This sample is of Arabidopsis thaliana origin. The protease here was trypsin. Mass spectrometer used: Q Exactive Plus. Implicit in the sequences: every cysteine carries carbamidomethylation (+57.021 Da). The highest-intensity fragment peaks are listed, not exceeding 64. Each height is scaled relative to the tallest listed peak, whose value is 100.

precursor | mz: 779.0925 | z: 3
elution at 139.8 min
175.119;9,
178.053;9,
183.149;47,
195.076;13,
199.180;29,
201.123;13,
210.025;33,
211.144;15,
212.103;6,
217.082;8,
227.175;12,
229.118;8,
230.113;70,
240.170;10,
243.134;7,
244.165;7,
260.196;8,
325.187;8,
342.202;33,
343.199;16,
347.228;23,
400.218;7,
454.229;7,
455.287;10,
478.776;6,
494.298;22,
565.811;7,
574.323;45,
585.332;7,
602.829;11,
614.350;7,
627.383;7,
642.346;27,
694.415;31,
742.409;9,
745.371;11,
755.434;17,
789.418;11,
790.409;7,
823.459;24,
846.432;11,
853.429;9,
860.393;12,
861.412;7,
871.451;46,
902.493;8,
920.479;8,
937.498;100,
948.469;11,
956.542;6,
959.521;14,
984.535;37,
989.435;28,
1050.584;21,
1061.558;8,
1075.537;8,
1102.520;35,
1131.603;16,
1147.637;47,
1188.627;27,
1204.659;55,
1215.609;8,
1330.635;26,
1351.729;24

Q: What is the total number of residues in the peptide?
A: Residues: 21.

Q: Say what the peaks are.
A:
  937.498 y8
  230.113 b2
  1204.659 y11
  1147.637 y10
  183.149 int(PI-CO)
  871.451 b8
  574.323 y10++
  984.535 b9
  694.415 y6
  1188.627 b11
  823.459 y7
  1351.729 y12
  347.228 y3
  494.298 y4
  1050.584 y9
  1131.603 b10
  343.199 b3
  211.144 int(PI)
  959.521 y17-H2O++
  201.123 int(SL)
  602.829 y11++
  846.432 y15-NH3++
  742.409 b7
  920.479 y8-NH3
  217.082 int(ES)
  260.196 y2
  325.187 b3-H2O
  627.383 b6
  454.229 int(PINE)
  565.811 y10-NH3++
  243.134 int(EI)
  400.218 b4
  956.542 a9
  212.103 b2-H2O

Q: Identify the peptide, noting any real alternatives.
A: TQIGKVDEIFGPINESLFSIK
Probability: 99%

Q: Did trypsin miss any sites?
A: Yes; the enzyme missed 1, after K5.

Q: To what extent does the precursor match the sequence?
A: Since the calculated m/z is 779.0896, the error works out to +3.7 ppm.

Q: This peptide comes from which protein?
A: Putative H/ACA ribonucleoprotein complex subunit 1-like protein 1 (At3g03920, Q8VZT0), residues 94 to 114; the same sequence is also encoded elsewhere (other genes: 1).